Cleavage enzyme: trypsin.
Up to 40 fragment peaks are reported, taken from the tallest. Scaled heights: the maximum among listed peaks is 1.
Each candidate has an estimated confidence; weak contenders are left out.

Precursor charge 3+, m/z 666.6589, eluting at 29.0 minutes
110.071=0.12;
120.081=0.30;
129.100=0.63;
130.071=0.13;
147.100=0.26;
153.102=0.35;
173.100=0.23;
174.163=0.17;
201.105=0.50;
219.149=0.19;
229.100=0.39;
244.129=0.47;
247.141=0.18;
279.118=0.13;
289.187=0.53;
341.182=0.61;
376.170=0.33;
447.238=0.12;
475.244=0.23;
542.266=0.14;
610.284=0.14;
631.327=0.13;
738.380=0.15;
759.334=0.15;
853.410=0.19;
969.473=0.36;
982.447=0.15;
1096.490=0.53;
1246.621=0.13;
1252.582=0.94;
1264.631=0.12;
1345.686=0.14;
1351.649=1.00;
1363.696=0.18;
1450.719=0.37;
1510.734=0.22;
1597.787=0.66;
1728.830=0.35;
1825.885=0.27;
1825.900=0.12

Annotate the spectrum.
610.284 (y(5)), 738.380 (y(6) +K), 853.410 (y(7) +D), 982.447 (y(8) +E), 1096.490 (y(9) +N), 1252.582 (y(11) +GV), 1351.649 (y(12) +V), 1450.719 (y(13) +V), 1597.787 (y(14) +F), 1728.830 (y(15) +M), 1825.885 (y(16) +P), 201.105 (int PM-CO), 229.100 (int PM), 244.129 (int DK), 279.118 (int MF), 376.170 (int PMF), 631.327 (int PMFVVG), 120.081 (F immonium)

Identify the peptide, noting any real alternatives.
TAPMFVVGVNEDKYNGEK, high, 99%

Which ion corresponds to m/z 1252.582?
m/z 1252.582 represents y(11), namely the last 11 residues (GVNEDKYNGEK), charge 1+.

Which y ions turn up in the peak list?
y5, y6, y7, y8, y9, y11, y12, y13, y14, y15 and y16.